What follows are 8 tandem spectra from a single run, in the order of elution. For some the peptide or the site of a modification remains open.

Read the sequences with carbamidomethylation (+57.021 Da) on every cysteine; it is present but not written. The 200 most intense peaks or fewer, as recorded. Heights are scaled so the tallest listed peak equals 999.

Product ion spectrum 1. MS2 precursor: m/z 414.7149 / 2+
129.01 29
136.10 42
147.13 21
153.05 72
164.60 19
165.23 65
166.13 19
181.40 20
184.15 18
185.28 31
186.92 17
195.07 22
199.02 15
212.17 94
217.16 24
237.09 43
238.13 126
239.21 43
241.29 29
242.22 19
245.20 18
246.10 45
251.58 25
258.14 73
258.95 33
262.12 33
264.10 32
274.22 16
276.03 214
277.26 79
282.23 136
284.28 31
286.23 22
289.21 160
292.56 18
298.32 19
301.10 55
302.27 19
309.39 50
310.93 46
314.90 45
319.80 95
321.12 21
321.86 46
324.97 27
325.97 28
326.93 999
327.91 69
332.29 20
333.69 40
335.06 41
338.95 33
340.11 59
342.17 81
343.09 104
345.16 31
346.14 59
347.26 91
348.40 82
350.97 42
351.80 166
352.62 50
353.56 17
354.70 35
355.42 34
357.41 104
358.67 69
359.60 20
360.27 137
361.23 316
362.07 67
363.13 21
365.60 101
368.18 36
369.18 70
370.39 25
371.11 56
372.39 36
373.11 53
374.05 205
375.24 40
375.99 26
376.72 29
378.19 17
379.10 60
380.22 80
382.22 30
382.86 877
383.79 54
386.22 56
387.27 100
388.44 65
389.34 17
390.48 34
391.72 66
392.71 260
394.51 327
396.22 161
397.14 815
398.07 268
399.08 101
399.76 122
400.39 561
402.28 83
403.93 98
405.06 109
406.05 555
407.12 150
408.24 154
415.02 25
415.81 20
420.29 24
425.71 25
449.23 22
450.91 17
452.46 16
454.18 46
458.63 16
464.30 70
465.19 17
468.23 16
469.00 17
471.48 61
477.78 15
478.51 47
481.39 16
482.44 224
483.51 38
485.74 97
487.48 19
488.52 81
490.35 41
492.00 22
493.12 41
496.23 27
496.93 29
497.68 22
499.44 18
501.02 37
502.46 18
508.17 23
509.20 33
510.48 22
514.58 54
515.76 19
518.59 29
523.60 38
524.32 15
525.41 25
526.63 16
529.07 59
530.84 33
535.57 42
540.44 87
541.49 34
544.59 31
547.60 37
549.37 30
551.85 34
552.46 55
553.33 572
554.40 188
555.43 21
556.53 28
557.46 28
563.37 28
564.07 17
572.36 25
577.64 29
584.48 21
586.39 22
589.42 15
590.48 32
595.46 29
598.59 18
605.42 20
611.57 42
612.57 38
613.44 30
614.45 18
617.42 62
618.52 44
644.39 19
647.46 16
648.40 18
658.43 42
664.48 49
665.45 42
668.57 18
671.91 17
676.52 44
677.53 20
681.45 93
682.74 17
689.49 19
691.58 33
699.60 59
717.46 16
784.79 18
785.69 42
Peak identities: y2 at 282.23, y4 at 482.44, y5 at 553.33, y6 at 681.45, b2 at 276.03, b3 at 347.26, b2-H2O at 258.14, precursor-H2O(2+) at 406.05, y4 iso1 at 483.51, y5 iso1 at 554.40
Rank 1: M[Oxidation]QASIEK[Label:13C(6)], 98%
Elemental formula: C27[13C]6H59N9O13S; Monoisotopic mass: 827.4154 Da; Matched intensity: 15%; Protein's organism: Homo sapiens; Observed mass: 827.415 Da; Order not fixed by the main ion series: S4-I5, E6-K7

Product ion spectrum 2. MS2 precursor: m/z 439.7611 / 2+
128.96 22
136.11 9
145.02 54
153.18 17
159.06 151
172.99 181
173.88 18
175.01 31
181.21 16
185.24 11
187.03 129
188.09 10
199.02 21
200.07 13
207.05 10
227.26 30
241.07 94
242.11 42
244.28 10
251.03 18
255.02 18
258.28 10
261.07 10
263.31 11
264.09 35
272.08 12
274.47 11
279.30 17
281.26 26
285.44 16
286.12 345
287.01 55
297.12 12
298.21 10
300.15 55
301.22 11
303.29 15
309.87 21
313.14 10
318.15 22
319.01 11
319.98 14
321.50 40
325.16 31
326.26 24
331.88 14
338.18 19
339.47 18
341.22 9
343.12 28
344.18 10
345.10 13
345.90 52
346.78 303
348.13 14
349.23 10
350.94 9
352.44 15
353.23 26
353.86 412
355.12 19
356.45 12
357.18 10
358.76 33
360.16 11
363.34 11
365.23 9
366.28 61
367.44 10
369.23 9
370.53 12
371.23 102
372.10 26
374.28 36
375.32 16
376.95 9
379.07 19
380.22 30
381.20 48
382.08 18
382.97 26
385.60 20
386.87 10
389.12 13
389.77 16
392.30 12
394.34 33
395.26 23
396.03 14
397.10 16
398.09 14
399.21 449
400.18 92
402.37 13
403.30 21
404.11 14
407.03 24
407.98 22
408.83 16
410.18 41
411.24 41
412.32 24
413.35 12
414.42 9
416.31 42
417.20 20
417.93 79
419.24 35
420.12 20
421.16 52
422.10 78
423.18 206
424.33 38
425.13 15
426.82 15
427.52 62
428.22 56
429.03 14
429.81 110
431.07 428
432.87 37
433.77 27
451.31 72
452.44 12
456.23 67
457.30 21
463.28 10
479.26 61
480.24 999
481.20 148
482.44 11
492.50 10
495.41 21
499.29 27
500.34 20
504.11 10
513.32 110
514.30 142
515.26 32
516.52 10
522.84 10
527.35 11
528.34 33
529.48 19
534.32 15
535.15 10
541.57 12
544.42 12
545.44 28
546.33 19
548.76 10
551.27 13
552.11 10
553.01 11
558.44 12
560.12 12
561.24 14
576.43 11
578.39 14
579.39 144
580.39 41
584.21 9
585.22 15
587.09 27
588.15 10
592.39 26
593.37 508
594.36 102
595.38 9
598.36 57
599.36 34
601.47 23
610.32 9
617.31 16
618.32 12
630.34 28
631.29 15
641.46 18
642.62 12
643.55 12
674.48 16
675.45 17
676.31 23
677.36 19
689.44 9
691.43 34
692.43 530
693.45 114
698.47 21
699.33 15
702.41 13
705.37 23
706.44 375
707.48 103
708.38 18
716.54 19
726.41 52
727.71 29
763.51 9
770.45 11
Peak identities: y3 at 366.28, y4 at 423.18, y5 at 480.24, y5(2+) at 241.07, y6 at 593.37, y7 at 706.44, y7(2+) at 353.86, b2 at 172.99, b3 at 286.12, b4 at 399.21, b5 at 456.23, b6 at 513.32, b4-H2O at 381.20, a2 at 145.02, a4 at 371.23, precursor-H2O(2+) at 431.07, y3 iso1 at 367.44, b4 iso1 at 400.18, y4 iso1 at 424.33, b5 iso1 at 457.30, y5 iso1 at 481.20, y6 iso1 at 594.36, y7 iso1 at 707.48
Rank 1: TALLGGGQR[Label:13C(6)], 99%
Elemental formula: C30[13C]6H65N13O12; Monoisotopic mass: 877.5077 Da; Matched intensity: 49%; Protein's organism: Homo sapiens; Observed mass: 877.508 Da; Order not fixed by the main ion series: T1-A2, G7-R9

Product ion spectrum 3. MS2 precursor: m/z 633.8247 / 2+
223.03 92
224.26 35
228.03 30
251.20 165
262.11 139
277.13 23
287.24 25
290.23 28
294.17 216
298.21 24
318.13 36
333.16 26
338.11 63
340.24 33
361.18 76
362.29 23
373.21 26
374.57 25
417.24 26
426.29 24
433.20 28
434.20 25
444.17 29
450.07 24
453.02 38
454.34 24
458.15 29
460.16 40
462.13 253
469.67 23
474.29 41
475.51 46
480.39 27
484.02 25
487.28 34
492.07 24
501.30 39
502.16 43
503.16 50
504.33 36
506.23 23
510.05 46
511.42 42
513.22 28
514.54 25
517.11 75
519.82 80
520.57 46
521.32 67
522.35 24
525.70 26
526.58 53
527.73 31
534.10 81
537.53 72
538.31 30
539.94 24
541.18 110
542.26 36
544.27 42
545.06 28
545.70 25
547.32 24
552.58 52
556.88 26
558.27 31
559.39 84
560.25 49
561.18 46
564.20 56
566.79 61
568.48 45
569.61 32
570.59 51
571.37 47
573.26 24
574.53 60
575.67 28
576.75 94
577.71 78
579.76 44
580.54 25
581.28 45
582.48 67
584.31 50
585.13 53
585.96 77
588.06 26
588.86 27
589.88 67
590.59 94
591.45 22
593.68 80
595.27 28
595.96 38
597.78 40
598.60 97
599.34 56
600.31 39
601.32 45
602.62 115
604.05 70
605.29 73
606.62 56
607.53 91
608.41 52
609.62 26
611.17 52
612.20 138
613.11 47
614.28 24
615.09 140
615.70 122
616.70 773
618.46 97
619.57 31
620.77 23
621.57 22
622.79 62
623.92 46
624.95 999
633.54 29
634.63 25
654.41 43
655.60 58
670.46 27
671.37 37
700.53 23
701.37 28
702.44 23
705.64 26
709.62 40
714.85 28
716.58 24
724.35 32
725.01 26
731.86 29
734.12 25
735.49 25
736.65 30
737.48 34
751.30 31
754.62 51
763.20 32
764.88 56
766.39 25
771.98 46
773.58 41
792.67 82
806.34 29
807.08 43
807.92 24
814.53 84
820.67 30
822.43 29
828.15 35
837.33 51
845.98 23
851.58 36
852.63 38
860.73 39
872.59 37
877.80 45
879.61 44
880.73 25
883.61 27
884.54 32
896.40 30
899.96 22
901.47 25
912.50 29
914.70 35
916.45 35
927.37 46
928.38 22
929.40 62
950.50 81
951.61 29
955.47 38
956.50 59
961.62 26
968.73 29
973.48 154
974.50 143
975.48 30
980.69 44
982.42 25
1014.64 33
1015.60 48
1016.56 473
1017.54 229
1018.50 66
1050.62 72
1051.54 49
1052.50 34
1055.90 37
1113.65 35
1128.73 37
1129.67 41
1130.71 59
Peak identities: y2 at 294.17, y6 at 814.53, y8 at 1016.56, y9 at 1129.67, b2 at 251.20, b8 at 973.48, b8-H2O at 955.47, precursor-H2O(2+) at 624.95, y8 iso1 at 1017.54
Rank 1: HISDLYEDLR[Label:13C(6)], 98%
Elemental formula: C49[13C]6H85N15O19; Monoisotopic mass: 1265.6347 Da; Matched intensity: 20%; Protein's organism: Homo sapiens; Observed mass: 1265.635 Da; Order not fixed by the main ion series: S3-D4, L5-D8, L9-R10

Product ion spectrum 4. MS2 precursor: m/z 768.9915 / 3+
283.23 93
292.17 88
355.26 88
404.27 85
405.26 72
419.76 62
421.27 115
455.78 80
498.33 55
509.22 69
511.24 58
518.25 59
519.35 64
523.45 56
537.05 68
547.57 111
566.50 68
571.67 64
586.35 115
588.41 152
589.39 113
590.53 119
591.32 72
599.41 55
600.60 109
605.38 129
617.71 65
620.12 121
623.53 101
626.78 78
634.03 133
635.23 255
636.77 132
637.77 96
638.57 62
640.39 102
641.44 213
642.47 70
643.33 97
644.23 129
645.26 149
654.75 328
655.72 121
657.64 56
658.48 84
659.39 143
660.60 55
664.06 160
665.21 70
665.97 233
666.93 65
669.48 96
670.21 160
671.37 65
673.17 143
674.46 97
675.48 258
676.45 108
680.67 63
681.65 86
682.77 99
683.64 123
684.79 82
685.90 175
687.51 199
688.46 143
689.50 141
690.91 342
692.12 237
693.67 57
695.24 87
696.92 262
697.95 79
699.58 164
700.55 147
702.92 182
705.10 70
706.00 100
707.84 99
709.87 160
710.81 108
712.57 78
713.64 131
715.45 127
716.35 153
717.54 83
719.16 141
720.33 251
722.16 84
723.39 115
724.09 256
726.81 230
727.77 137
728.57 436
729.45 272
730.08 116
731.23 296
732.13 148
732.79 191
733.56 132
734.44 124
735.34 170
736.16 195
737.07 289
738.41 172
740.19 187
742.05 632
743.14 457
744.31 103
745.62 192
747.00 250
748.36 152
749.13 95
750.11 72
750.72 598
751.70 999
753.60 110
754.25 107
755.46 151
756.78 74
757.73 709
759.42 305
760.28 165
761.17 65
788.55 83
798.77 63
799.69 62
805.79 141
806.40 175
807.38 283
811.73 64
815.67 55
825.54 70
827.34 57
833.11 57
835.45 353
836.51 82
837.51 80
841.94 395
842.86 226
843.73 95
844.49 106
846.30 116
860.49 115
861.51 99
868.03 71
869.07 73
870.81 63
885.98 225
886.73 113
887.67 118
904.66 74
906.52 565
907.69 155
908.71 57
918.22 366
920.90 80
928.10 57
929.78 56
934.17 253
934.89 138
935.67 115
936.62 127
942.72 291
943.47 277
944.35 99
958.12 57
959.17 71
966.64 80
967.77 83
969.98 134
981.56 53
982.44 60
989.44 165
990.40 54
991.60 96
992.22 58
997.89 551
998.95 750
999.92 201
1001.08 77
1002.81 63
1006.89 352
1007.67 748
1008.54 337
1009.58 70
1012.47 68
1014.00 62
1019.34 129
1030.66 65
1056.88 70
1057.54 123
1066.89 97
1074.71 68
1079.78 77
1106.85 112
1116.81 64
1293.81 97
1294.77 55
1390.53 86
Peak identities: y11(2+) at 641.44, y14(2+) at 860.49, y15(2+) at 918.22, y16(2+) at 997.89, b11(2+) at 751.70, b15(2+) at 969.98
Rank 1: FYCDYCDTYLTHDSPSVR[Label:13C(6)], 30%
Observed mass: 2303.953 Da

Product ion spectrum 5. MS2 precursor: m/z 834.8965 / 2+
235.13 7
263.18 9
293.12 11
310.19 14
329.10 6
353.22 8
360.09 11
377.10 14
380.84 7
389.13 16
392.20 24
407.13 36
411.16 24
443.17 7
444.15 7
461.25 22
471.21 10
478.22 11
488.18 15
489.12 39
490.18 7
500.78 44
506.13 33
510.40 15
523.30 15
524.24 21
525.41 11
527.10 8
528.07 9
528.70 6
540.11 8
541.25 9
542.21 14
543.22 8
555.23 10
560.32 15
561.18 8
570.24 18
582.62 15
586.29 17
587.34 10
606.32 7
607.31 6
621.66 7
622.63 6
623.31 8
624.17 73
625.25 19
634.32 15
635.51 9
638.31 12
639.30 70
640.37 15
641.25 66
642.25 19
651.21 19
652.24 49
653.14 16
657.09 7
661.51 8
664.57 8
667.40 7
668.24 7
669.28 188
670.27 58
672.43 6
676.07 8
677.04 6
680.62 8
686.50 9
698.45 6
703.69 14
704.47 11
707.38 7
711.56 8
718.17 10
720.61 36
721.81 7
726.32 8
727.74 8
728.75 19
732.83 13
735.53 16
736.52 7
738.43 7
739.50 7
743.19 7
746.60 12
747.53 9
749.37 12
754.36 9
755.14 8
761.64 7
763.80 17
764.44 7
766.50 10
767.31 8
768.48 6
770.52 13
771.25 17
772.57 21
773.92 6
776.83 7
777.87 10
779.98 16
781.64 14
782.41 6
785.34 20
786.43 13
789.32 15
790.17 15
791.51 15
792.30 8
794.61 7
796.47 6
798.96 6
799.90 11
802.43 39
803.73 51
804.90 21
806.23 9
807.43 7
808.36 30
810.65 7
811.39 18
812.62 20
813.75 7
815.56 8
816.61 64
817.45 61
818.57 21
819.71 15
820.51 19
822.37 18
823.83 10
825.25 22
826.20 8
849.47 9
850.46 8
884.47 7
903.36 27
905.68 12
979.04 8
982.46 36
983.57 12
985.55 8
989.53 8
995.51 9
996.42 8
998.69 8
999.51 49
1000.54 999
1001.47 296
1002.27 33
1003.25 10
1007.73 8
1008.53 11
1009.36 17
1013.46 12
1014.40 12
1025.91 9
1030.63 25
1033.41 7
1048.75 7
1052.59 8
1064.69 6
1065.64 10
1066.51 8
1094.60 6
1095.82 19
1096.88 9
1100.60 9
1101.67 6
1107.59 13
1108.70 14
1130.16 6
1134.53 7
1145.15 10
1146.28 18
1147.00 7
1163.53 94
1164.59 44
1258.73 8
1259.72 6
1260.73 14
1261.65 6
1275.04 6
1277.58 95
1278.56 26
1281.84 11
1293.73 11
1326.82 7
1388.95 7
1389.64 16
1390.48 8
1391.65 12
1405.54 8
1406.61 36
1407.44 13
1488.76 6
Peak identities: y3 at 411.16, y4 at 524.24, y5 at 639.30, y6 at 802.43, y7 at 903.36, y8 at 1000.54, y8(2+) at 500.78, y9 at 1163.53, y10 at 1277.58, y11 at 1406.61, b3 at 392.20, b4 at 506.13, b5 at 669.28, y8-H2O at 982.46, b4-NH3 at 489.12, b5-NH3 at 652.24, a5 at 641.25, b4-NH3 iso1 at 490.18, y5 iso1 at 640.37, b5-NH3 iso1 at 653.14, b5 iso1 at 670.27, y8-H2O iso1 at 983.57, y8 iso1 at 1001.47, y9 iso1 at 1164.59, y10 iso1 at 1278.56, y11 iso1 at 1407.44
Rank 1: VYENYPTYDLTER[Label:13C(6)], 99%
Elemental formula: C69[13C]6H107N17O26; Monoisotopic mass: 1667.7774 Da; Matched intensity: 52%; Protein's organism: Homo sapiens; Observed mass: 1667.778 Da; Order not fixed by the main ion series: V1-Y2, T11-R13

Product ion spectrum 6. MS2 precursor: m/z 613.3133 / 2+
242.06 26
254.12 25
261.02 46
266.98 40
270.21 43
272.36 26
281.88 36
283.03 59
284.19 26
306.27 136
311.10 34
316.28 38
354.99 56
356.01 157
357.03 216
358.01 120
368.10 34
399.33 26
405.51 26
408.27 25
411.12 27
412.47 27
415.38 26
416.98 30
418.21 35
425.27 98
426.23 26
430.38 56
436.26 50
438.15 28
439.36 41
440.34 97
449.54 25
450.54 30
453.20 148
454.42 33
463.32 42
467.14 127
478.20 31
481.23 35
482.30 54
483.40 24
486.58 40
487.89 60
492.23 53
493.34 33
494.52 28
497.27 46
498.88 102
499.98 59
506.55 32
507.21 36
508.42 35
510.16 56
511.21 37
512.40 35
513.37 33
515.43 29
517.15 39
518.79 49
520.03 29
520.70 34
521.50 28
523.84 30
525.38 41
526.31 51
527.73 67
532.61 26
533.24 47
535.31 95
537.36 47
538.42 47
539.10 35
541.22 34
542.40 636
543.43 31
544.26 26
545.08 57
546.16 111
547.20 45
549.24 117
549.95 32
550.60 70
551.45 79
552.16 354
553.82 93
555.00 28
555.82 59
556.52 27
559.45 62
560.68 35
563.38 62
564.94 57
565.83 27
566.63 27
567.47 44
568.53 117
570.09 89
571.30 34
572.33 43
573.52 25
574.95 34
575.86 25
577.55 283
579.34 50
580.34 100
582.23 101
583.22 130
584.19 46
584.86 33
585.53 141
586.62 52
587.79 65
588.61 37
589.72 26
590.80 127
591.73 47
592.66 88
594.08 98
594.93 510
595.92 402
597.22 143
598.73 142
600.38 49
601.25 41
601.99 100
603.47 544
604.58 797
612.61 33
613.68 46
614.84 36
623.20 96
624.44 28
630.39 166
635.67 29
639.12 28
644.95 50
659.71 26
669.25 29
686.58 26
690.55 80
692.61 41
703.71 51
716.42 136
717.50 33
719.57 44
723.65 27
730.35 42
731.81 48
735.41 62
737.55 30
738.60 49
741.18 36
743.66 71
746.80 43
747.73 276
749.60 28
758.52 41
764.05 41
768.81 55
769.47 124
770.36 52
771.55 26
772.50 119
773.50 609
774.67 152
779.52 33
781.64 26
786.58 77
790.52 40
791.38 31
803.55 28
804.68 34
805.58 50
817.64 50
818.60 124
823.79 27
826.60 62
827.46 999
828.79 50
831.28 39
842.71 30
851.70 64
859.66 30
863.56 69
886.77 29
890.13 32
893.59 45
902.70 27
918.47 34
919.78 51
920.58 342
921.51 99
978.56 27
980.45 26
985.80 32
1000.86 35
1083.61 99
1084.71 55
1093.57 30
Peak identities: y4 at 440.34, y5 at 603.47, y6 at 716.42, y7 at 773.50, y8 at 920.58, y9 at 1083.61, y9(2+) at 542.40, b3 at 306.27, b4 at 453.20, b6 at 623.20, a4 at 425.27, precursor-H2O(2+) at 604.58, y6 iso1 at 717.50, y7 iso1 at 774.67, y8 iso1 at 921.51, y9 iso1 at 1084.71
Rank 1: AAYFGIYDTAK[Label:13C(6)], 99%
Elemental formula: C52[13C]6H82N12O17; Monoisotopic mass: 1224.6122 Da; Matched intensity: 25%; Protein's organism: Homo sapiens; Observed mass: 1224.612 Da; Order not fixed by the main ion series: D8-K11

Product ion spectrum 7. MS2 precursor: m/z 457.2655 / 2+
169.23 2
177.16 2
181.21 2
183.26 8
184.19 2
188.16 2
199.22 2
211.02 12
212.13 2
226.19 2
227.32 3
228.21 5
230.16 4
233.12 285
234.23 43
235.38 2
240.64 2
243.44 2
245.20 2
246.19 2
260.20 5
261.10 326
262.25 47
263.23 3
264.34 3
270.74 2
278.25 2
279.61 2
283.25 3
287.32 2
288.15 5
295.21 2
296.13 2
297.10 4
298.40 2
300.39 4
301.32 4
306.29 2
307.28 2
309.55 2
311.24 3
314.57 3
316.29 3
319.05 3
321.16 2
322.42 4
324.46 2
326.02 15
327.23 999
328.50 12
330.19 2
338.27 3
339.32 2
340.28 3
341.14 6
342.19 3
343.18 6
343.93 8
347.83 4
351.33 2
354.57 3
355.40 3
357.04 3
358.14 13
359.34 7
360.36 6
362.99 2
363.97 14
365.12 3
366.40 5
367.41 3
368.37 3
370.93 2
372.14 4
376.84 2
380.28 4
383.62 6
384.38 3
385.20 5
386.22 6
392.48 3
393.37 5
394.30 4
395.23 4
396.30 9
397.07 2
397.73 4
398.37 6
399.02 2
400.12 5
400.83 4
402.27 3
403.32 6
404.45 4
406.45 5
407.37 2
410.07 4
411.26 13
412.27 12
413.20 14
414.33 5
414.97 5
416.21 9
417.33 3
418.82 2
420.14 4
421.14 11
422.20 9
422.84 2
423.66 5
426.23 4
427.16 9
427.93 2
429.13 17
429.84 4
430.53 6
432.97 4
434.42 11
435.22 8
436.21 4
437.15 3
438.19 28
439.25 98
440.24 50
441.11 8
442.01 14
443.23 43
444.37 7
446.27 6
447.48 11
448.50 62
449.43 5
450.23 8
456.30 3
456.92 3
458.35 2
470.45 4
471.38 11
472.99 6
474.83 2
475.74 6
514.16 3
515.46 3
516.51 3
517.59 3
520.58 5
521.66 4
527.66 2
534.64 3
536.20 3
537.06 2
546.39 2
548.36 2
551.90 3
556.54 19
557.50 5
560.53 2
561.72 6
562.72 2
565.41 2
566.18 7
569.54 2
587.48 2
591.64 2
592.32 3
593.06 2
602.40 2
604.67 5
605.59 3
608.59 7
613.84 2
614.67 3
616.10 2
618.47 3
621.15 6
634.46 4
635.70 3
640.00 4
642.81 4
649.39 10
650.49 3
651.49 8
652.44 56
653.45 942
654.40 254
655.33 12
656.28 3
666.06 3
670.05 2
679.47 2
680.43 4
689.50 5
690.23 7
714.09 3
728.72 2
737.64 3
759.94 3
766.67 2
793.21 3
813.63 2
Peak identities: y3 at 443.23, y5 at 653.45, y5(2+) at 327.23, b2 at 261.10, a2 at 233.12, precursor-H2O(2+) at 448.50, y3 iso1 at 444.37, y5 iso1 at 654.40
Rank 1: FLPLFDR[Label:13C(6)], 95%
Elemental formula: C39[13C]6H66N10O10; Monoisotopic mass: 912.5165 Da; Matched intensity: 72%; Protein's organism: Homo sapiens; Observed mass: 912.516 Da; Order not fixed by the main ion series: F1-L2, P3-L4, F5-R7

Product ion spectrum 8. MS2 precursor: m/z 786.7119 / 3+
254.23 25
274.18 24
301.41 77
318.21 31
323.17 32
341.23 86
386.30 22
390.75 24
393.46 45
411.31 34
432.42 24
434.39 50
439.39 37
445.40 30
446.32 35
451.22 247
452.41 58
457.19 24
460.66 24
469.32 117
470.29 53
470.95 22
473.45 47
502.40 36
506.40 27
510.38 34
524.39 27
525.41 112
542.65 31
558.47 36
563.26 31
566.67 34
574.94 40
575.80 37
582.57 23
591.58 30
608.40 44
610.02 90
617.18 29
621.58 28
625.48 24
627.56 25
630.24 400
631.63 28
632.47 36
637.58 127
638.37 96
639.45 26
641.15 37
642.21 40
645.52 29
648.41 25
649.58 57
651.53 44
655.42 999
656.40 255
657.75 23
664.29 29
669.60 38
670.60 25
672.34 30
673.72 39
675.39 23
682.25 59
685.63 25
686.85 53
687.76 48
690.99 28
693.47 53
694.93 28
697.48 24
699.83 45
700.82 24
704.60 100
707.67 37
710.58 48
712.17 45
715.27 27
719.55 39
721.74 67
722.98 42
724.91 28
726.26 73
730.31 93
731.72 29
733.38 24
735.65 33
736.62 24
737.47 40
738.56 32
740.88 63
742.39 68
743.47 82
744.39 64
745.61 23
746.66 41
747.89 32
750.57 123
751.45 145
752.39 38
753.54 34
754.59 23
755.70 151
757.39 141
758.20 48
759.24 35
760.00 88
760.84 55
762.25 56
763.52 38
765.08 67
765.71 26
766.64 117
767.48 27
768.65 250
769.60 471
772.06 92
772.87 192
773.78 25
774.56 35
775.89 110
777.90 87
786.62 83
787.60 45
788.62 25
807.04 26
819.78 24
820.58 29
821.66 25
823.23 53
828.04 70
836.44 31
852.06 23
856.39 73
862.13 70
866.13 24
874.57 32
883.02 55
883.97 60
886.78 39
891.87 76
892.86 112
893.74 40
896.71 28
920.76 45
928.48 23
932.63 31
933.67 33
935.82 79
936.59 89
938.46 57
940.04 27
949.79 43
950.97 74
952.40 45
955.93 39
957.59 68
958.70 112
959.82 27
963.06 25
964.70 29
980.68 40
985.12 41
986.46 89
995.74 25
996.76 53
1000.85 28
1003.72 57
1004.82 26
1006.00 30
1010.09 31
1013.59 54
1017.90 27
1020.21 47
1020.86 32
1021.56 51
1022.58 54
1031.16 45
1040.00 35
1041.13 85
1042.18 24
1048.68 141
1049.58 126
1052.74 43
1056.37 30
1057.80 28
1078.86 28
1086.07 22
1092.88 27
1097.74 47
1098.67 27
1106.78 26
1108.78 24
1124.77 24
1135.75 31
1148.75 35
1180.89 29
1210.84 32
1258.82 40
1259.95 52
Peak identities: nothing assigned
Rank 1: not identified
Observed mass: 2357.114 Da

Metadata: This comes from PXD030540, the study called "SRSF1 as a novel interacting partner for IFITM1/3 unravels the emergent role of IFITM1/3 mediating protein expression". Sample organism: Homo sapiens. The study looks for protein interaction partners of IFITM1 in SiHa cervical cancer cells, to explain how IFITM1/3 support interferon gamma induced synthesis of proteins such as HLA-B. SBP-tagged IFITM1 or empty SBP vector was expressed in SILAC light or heavy labelled cells, and streptavidin pull-downs at 24 h and 48 h after transfection were mixed and analysed by LC-MS/MS. Sample conditions: strain: SiHa; material: cell lysate streptavidin pull-down eluate; time: 24 h after transfection; extract: streptavidin affinity purification; silac mix: SBP-IFITM1 pull-down vs SBP-empty vector pull-down. Digestion was done with trypsin. MS instrument: LTQ Orbitrap Elite | fragmentation: CID. Fragment m/z values are accurate only to about 0.5.